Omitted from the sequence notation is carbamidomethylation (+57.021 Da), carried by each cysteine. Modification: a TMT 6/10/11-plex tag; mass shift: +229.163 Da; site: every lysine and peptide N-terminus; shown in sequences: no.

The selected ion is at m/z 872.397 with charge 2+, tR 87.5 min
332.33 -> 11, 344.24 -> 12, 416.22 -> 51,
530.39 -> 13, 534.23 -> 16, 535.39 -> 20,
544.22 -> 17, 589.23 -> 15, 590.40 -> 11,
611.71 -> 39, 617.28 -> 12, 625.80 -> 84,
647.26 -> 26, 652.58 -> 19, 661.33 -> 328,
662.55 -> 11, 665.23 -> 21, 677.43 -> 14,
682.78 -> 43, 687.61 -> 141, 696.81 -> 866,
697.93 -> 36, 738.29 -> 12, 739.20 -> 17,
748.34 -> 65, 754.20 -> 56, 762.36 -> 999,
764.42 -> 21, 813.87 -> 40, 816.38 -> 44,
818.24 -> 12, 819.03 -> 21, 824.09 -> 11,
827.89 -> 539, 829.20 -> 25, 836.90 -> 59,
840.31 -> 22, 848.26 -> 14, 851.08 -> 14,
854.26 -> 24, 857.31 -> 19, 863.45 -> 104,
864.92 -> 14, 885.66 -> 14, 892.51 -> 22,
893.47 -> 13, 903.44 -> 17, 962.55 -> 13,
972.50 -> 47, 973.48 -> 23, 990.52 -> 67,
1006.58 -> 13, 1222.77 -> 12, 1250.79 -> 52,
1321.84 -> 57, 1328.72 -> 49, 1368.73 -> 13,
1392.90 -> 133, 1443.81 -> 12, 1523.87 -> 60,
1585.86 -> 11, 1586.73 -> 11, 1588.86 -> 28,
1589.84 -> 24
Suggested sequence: ADRDESSPYAAMMA - very high
Chemical formula: C69[13C]4H115N18[15N]O26S2
Calculated mass: 1742.7807 Da
Intensity explained: 79%
Cleavages seen: 9 of 13
Organism: Paratrimastix pyriformis
Precursor neutral mass: 1742.779 Da
Peaks accounted for:
332.33 -> 11 "unassigned", 344.24 -> 12 "unassigned", 416.22 -> 51 "b2",
530.39 -> 13 "unassigned", 534.23 -> 16 "unassigned", 535.39 -> 20 "unassigned",
544.22 -> 17 "unassigned", 589.23 -> 15 "unassigned", 590.40 -> 11 "unassigned",
611.71 -> 39 "unassigned", 617.28 -> 12 "unassigned", 625.80 -> 84 "b9 2+",
647.26 -> 26 "unassigned", 652.58 -> 19 "unassigned", 661.33 -> 328 "b10 2+",
662.55 -> 11 "unassigned", 665.23 -> 21 "y12 2+", 677.43 -> 14 "unassigned",
682.78 -> 43 "unassigned", 687.61 -> 141 "b4", 696.81 -> 866 "b11 2+",
697.93 -> 36 "unassigned", 738.29 -> 12 "unassigned", 739.20 -> 17 "unassigned",
748.34 -> 65 "unassigned", 754.20 -> 56 "unassigned", 762.36 -> 999 "b12 2+",
764.42 -> 21 "unassigned", 813.87 -> 40 "unassigned", 816.38 -> 44 "b5",
818.24 -> 12 "unassigned", 819.03 -> 21 "unassigned", 824.09 -> 11 "unassigned",
827.89 -> 539 "b13 2+", 829.20 -> 25 "unassigned", 836.90 -> 59 "unassigned",
840.31 -> 22 "unassigned", 848.26 -> 14 "unassigned", 851.08 -> 14 "unassigned",
854.26 -> 24 "unassigned", 857.31 -> 19 "unassigned", 863.45 -> 104 "p-H2O 2+",
864.92 -> 14 "unassigned", 885.66 -> 14 "unassigned", 892.51 -> 22 "unassigned",
893.47 -> 13 "unassigned", 903.44 -> 17 "unassigned", 962.55 -> 13 "unassigned",
972.50 -> 47 "b7-H2O", 973.48 -> 23 "unassigned", 990.52 -> 67 "b7",
1006.58 -> 13 "unassigned", 1222.77 -> 12 "unassigned", 1250.79 -> 52 "b9",
1321.84 -> 57 "b10", 1328.72 -> 49 "y12", 1368.73 -> 13 "unassigned",
1392.90 -> 133 "b11", 1443.81 -> 12 "unassigned", 1523.87 -> 60 "b12",
1585.86 -> 11 "unassigned", 1586.73 -> 11 "unassigned", 1588.86 -> 28 "unassigned",
1589.84 -> 24 "unassigned"

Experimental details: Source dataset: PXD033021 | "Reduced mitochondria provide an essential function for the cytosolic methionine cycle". Source organism: Paratrimastix pyriformis. Sample details: material: cells; tmt channels: differential centrifugation subcellular fractions (LOPIT). Digest: trypsin. These are CID spectra acquired on Orbitrap Fusion. Low-resolution MS/MS; allow 0.5 m/z on fragment masses.